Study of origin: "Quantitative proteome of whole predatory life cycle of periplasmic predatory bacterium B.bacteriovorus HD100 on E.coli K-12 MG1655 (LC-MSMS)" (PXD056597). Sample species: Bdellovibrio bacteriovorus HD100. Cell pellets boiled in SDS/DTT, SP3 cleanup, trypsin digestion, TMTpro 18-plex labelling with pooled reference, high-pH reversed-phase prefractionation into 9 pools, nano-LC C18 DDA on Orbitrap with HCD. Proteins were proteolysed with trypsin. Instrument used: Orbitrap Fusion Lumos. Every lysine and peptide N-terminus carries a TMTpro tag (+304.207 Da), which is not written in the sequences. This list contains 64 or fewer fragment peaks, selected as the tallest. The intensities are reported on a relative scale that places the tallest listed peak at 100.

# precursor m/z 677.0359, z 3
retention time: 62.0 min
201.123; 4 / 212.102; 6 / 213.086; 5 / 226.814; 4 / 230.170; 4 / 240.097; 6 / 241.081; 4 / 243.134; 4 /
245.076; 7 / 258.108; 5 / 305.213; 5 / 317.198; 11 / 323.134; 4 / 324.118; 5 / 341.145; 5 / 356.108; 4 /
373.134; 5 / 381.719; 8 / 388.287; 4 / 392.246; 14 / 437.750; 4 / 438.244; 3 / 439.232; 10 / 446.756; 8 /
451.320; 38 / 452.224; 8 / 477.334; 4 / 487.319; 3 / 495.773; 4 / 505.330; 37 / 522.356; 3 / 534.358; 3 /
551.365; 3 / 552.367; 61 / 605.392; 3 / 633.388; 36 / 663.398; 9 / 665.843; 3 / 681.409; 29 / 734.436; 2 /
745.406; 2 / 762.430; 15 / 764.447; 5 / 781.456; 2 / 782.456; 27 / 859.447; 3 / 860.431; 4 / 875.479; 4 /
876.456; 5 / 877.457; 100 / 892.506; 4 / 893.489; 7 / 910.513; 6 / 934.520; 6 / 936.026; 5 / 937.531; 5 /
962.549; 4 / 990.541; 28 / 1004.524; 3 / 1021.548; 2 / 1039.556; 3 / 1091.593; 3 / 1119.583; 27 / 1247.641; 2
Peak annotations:
* 451.320 = y1
* 552.367 = y2
* 681.409 = y3
* 782.456 = y4
* 910.513 = y5
* 1039.556 = y6
* 392.246 = b1
* 505.330 = b2
* 633.388 = b3
* 762.430 = b4
* 877.457 = b5
* 990.541 = b6
* 1119.583 = b7
* 1247.641 = b8
* 534.358 = y2-H2O
* 663.398 = y3-H2O
* 764.447 = y4-H2O
* 892.506 = y5-H2O
* 893.489 = y5-NH3
* 446.756 = y5-H2O^2
* 1021.548 = y6-H2O
* 487.319 = b2-H2O
* 745.406 = b4-NH3
* 859.447 = b5-H2O
* 860.431 = b5-NH3
* 477.334 = a2
* 605.392 = a3
* 734.436 = a4
* 962.549 = a6
* 1091.593 = a7
* 240.097 = int. QE-H2O
* 243.134 = int. LE
* 245.076 = int. ED
* 258.108 = int. QE
* 373.134 = int. QED
* 305.213 = whole tag
Candidate peptides:
1. SIQEDLEQTETK (confidence 0.99)
Calculated monoisotopic mass: 2028.0872 Da; Cleavages seen: 11 of 11; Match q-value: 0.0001; Protein: Trigger factor (tig, Q6MH01); Protein positions: 270-281; Protein's organism: Bdellovibrio bacteriovorus; Stretches of unproven order: none